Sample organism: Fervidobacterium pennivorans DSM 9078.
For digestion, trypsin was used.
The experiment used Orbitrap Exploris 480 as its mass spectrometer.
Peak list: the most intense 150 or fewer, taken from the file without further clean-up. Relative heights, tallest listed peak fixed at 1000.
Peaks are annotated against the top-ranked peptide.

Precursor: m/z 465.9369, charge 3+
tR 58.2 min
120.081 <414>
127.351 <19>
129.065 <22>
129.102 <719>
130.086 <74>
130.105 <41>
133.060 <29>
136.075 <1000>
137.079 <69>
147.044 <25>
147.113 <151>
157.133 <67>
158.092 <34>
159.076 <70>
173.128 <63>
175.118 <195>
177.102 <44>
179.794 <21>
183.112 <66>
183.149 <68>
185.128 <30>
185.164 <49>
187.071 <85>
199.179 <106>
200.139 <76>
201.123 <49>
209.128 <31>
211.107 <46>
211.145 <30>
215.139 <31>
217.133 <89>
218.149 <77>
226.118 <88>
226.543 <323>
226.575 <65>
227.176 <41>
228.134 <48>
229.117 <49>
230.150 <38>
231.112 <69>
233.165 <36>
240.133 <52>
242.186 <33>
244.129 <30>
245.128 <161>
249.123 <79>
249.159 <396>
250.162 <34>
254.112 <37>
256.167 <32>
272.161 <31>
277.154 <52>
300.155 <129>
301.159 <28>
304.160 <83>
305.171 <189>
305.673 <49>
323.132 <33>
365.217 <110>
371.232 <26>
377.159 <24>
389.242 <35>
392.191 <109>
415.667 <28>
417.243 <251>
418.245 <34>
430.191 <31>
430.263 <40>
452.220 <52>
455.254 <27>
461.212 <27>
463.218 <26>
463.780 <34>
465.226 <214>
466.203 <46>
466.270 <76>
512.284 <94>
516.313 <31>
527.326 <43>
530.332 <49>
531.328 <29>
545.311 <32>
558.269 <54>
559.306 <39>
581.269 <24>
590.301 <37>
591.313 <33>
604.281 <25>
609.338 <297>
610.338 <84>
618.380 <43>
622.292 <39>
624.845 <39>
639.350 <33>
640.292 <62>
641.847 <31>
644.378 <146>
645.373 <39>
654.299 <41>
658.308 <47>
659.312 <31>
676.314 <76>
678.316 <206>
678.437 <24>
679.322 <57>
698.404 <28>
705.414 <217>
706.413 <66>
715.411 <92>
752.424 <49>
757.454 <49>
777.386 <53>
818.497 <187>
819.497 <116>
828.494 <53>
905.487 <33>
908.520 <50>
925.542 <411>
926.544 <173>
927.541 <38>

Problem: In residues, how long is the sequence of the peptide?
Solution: Its length is 12 residues.

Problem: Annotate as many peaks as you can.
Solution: y8 at 925.542, y3 at 417.243, y1 at 175.118, y8 isotope at 926.544, y5 at 644.378, y6 at 715.411, y2 at 304.160, a2 at 200.139, y7 at 828.494, y8-NH3 at 908.520, y4 at 530.332, b7 at 752.424, b2 at 228.134, b2-NH3 at 211.107, y9++ at 527.326, y8 2nd isotope at 927.541, y1-NH3 at 158.092, y3 isotope at 418.245, y11++ at 641.847, y3++ at 209.128, precursor++ at 698.404

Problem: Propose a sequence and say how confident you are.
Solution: LNDKPLANILER
Probability correct: 99%